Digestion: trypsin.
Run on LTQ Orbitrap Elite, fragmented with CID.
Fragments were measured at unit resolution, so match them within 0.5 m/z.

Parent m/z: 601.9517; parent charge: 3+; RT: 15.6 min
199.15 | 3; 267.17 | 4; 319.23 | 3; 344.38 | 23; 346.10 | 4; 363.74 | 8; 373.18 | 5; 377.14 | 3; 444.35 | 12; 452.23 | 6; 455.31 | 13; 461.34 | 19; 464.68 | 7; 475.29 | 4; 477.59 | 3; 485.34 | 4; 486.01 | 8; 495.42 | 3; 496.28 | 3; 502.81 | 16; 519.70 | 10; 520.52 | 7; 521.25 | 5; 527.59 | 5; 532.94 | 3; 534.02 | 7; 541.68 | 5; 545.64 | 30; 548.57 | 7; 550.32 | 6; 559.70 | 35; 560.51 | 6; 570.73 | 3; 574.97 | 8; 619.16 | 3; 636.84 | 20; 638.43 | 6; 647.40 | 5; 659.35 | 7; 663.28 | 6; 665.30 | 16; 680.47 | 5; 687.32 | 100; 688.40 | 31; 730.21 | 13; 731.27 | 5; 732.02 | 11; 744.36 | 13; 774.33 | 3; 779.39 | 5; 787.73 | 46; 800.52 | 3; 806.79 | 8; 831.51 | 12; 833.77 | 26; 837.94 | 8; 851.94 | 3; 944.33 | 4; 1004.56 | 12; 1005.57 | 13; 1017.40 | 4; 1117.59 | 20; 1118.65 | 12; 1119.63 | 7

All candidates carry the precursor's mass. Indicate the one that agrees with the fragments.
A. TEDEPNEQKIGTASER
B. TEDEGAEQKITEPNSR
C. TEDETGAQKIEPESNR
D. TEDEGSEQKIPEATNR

Best fit: D

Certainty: firm, 99%
Ions assigned: y6(2+) 344.38; b3 346.10; y4-NH3 or y12(3+) 444.35; y4 461.34; b4 475.29; b9(2+) 502.81; b10(2+) 559.70; b6 619.16; y11(2+) 636.84; y12(2+) 665.30; y6 687.32; y6 isotope 688.40; y13(2+) or b7-H2O 730.21; y14(2+) 787.73; y7 800.52; b15-H2O(2+) or b15-NH3(2+) 806.79; y15(2+) 851.94; b9 1004.56; b10 1117.59; b10 isotope 1118.65